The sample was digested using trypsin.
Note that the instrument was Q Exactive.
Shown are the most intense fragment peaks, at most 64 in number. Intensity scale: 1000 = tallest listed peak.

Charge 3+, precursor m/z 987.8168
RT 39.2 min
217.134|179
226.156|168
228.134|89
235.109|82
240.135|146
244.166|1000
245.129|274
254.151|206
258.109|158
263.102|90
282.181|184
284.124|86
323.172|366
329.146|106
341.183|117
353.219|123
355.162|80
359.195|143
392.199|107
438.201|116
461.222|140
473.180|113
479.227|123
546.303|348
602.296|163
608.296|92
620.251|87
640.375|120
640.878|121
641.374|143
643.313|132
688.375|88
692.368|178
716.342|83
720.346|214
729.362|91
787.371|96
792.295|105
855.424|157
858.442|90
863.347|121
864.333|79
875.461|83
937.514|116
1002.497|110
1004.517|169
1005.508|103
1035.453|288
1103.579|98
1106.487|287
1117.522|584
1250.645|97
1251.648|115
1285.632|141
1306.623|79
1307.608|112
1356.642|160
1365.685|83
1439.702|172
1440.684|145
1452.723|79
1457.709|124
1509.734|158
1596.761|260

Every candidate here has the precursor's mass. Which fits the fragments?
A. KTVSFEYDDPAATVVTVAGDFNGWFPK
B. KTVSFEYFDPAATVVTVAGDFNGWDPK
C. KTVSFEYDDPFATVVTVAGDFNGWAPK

Option: B; peptide: KTVSFEYFDPAATVVTVAGDFNGWDPK. Matched b and y ions per candidate: 3 for A, 16 for B and 3 for C.

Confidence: 99%
Matched peaks:
| m/z | ion |
|---|---|
| 244.166 | y2+ |
| 359.195 | y3+ |
| 602.296 | y5+ |
| 716.342 | y6+ |
| 1035.453 | y9+ |
| 1106.487 | y10+ |
| 1306.623 | y12+ |
| 692.368 | b6+ |
| 855.424 | b7+ |
| 1002.497 | b8+ |
| 1117.522 | b9+ |
| 1285.632 | b11+ |
| 643.313 | b11++ |
| 1356.642 | b12+ |
| 1457.709 | b13+ |
| 729.362 | b13++ |
| 226.156 | y2-H2O+ |
| 341.183 | y3-H2O+ |
| 546.303 | b5-NH3+ |
| 1439.702 | b13-H2O+ |
| 1440.684 | b13-NH3+ |
| 720.346 | b13-H2O++ |
| 228.134 | int. VAG |
| 235.109 | int. SF |
| 240.135 | int. PAA |
| 263.102 | int. FD |
| 284.124 | int. DPA |
| 355.162 | int. DPAA |
| 473.180 | int. NGWD |